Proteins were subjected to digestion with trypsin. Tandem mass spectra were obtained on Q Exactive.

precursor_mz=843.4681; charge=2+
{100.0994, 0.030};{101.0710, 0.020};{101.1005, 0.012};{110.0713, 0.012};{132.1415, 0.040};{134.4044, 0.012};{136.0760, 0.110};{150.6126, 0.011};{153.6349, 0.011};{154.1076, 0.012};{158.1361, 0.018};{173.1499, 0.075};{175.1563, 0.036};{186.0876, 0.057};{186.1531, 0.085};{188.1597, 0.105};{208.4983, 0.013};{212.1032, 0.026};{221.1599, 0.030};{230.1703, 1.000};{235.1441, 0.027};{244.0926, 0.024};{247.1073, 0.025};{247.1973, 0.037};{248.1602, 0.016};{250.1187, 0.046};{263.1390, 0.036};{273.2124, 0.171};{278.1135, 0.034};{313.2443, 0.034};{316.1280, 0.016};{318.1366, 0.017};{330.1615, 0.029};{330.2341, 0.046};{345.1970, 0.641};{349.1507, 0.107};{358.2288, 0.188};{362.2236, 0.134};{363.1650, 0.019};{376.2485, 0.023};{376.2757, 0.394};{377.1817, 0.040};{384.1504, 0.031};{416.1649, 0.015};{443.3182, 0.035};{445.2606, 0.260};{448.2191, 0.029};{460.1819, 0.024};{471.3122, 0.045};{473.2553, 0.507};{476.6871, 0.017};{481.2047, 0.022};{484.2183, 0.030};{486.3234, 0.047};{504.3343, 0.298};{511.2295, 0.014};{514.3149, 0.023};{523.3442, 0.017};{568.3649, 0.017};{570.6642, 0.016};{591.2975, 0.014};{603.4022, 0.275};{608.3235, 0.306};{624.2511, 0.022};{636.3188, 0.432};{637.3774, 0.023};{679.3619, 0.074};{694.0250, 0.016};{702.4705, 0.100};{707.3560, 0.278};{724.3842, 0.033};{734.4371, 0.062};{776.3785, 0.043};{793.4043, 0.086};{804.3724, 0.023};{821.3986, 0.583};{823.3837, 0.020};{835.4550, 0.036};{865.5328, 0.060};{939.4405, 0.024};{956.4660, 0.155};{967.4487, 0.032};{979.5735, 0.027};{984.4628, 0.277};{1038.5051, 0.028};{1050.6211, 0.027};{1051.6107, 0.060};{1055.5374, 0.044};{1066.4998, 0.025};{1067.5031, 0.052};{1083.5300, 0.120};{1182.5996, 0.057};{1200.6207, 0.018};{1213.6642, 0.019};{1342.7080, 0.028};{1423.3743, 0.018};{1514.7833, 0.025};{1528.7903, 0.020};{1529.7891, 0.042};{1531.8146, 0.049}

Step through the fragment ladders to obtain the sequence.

The precursor's neutral mass is 1684.922 Da, given m/z 843.4681 and charge 2+.

From the C-terminus, the y series, with water plus one proton (19.018) as its origin:
y1 376.2757: +357.2579 = K(+229.16)
y2 504.3343: +128.0586 = Q
y3 603.4022: +99.0679 = V
y4 702.4705: +99.0683 = V
y5 865.5328: +163.0623 = Y
y6 979.5735: +114.0407 = N
y7 1050.6211: +71.0476 = A
Mass difference, last y ion to MH+: 635.31 = an open gap

Series: b; read from: N-terminus; start: a proton (1.007):
b1 345.1970: +344.1897 = D with the terminal +229.16
b2 473.2553: +128.0583 = Q
b3 636.3188: +163.0635 = Y
b4 707.3560: +71.0372 = A
b5 821.3986: +114.0426 = N
b6 984.4628: +163.0642 = Y
b7 1083.5300: +99.0672 = V
b8 1182.5996: +99.0696 = V
End of the b ladder to MH+ - H2O: 485.32 = possibly K(+229.16) + Q (order not shown)

(tmt)-DQYANYVVQK(tmt) matches; calculated mass 1684.919 Da.

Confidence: 99%
Peak labels: 101.0710: imm. Q, 136.0760: imm. Y, 186.0876: internal-AN, 230.1703: tag ion, 235.1441: internal-YV-CO, 250.1187: internal-NY-CO, 263.1390: internal-YV, 278.1135: internal-NY, 345.1970: b1, 349.1507: internal-YAN, 363.1650: internal-QYA, 376.2757: y1, 377.1817: internal-NYV, 445.2606: a2, 448.2191: internal-ANYV, 473.2553: b2, 486.3234: y2-H2O, 504.3343: y2, 603.4022: y3, 608.3235: a3, 636.3188: b3, 679.3619: a4, 702.4705: y4, 707.3560: b4, 793.4043: a5, 804.3724: b5-NH3, 821.3986: b5, 865.5328: y5, 956.4660: a6, 979.5735: y6, 984.4628: b6, 1050.6211: y7, 1055.5374: a7, 1066.4998: b7-NH3, 1083.5300: b7, 1182.5996: b8